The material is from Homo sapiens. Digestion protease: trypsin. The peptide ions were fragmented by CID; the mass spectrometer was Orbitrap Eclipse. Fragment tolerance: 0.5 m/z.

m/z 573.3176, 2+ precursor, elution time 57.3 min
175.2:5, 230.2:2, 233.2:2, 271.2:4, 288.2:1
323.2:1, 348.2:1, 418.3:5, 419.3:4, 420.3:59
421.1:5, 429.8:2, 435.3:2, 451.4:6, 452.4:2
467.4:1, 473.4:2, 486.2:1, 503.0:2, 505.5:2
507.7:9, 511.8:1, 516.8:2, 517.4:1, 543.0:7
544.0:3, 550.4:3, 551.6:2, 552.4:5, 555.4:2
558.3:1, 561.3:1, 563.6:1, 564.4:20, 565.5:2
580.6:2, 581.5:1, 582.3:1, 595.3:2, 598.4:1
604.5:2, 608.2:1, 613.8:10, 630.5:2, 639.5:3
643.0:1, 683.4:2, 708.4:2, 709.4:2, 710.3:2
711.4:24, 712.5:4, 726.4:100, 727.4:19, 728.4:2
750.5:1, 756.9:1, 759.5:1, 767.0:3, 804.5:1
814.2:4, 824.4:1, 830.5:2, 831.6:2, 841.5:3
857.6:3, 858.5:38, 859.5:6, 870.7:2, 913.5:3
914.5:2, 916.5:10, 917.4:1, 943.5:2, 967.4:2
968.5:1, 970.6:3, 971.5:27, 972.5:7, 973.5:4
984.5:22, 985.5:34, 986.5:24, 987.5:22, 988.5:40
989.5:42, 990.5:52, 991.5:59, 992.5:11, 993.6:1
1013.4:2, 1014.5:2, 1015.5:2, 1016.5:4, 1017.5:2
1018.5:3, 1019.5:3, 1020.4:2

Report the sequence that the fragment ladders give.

Precursor neutral mass is 1144.621 Da (m/z 573.3176, charge state 2+).

From the C-terminus, the y series, with water plus one proton (19.018) as its origin:
y1 175.2: +156.2 = R
y(n) 639.5: +464.3 = an unresolved gap
y(n) 726.4: +86.9 = S
From the final y ion to the whole peptide (MH+): 419.2 = D with the terminal +304.21

Here is the b series, read from the N-terminus and starting from a proton (1.007):
b1 420.3: +419.3 = D with the terminal +304.21
b(n) 711.4: +291.1 = maybe C(+57.02) + M, or Q + Y; order not shown
b(n) 858.5: +147.1 = F
b(n) 971.5: +113.0 = L/I
From the final b ion to the whole peptide (MH+ minus water): 156.1 = R

The complement of y 639.5 lies 204.3 from b 711.4: maybe F + G, or G + M(+15.99); order not shown

From these steps alone: [TMTpro]-DS[gap 204.3]FLR. L stands for leucine or isoleucine, which have the same mass.

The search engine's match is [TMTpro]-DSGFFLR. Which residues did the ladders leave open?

- GF: calculated 204.090, observed 204.3
Its calculated mass is 1144.620 Da, and the precursor gives 1144.621.

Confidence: 0.99
Assigned peaks: y(1)+ 175.2; y(2)-NH3+ 271.2; y(3)-NH3+ 418.3; b(1)+ 420.3; b(1)+ 13C 421.1; y(5)+ 639.5; b(4)+ 711.4; b(4)+ 13C 712.5; y(6)+ 726.4; y(6)+ 13C 727.4; a(5)+ 830.5; b(5)+ 858.5; b(5)+ 13C 859.5; b(6)+ 971.5; b(6)+ 13C 972.5